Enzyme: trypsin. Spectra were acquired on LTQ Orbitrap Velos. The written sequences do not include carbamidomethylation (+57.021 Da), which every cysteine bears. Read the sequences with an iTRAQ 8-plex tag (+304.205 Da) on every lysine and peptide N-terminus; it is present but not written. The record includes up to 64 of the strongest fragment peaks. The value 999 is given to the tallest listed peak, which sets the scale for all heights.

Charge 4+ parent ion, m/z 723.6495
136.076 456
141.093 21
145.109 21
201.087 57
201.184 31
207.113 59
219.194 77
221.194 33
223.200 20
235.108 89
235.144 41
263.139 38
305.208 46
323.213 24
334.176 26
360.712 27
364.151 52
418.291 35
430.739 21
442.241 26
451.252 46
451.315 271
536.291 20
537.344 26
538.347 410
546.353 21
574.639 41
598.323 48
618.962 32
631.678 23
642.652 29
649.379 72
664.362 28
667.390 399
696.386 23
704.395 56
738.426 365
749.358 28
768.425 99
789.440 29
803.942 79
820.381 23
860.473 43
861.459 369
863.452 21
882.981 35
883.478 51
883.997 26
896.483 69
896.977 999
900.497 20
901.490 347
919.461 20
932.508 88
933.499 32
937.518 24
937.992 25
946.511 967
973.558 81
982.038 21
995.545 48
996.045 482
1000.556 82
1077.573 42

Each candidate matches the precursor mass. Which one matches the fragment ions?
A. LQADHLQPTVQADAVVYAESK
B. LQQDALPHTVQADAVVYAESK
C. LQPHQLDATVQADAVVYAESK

B
Matched b and y ions stand at 17 for A, 20 for B and 17 for C.

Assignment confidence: 99%
Fragment assignments: 136.076 -> imm Y, 201.087 -> internal-AE, 207.113 -> internal-YA-CO, 235.108 -> internal-YA, 235.144 -> internal-VY-CO, 263.139 -> internal-VY, 334.176 -> internal-VYA, 360.712 -> y4-H2O++, 364.151 -> internal-YAE, 418.291 -> b1, 442.241 -> y5-H2O++, 451.252 -> y5++, 451.315 -> y1, 538.347 -> y2, 546.353 -> b2, 649.379 -> y3-H2O, 667.390 -> y3, 704.395 -> b10++, 738.426 -> y4, 768.425 -> b11++, 789.440 -> b4, 803.942 -> b12++, 860.473 -> b5, 861.459 -> b13++, 883.478 -> y5-H2O, 896.977 -> b14++, 901.490 -> y5, 937.992 -> b15-NH3++, 946.511 -> b15++, 973.558 -> b6, 996.045 -> b16++, 1000.556 -> y6, 1077.573 -> b17++